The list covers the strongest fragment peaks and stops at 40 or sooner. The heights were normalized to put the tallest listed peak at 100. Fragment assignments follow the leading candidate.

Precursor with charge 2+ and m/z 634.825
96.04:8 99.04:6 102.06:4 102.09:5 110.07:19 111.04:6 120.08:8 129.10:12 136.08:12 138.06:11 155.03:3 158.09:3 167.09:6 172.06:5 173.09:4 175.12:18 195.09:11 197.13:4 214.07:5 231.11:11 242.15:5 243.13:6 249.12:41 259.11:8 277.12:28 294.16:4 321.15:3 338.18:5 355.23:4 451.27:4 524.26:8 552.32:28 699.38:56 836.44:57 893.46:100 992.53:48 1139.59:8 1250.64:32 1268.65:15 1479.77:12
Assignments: {"y1 +R": 175.12, "y2 +Y": 338.18, "y3 +L": 451.27, "y4 +T": 552.32, "y5 +F": 699.38, "y6 +H": 836.44, "y7 +G": 893.46, "y8 +V": 992.53, "b2 +EF": 277.12, "y1-NH3": 158.09, "y2-NH3": 321.15, "b2-H2O": 259.11, "a1": 102.06, "a2": 249.12, "p": 1268.65, "int(GH-CO)": 167.09, "int(GH)": 195.09, "int(VGH)": 294.16, "Imm-H": 110.07, "Imm-F": 120.08, "Imm-Y": 136.08}
Putative peptide: EFVGHFTLYR
Conf.: 99%
Competing matches: nothing close
Mods: none
Chemical formula: C61H85N15O15
Calculated monoisotopic mass: 1267.6350 Da
Share of listed intensity explained: 76%
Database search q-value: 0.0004
Order not fixed by the main ion series: E1-F2

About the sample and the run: Source species: Flavobacterium johnsoniae. Conditions of this sample: strain: CJ1827 (streptomycin-resistant derivative of ATCC 17061); material: cell lysate; medium: Casitone Yeast Extract (CYE); extract: anti-GFP co-immunoprecipitation after DSSO cross-linking. Digestion enzyme: trypsin. Data acquired on Q Exactive Plus. Where isotope peaks gave a fragment's charge, it was converted to its singly charged m/z.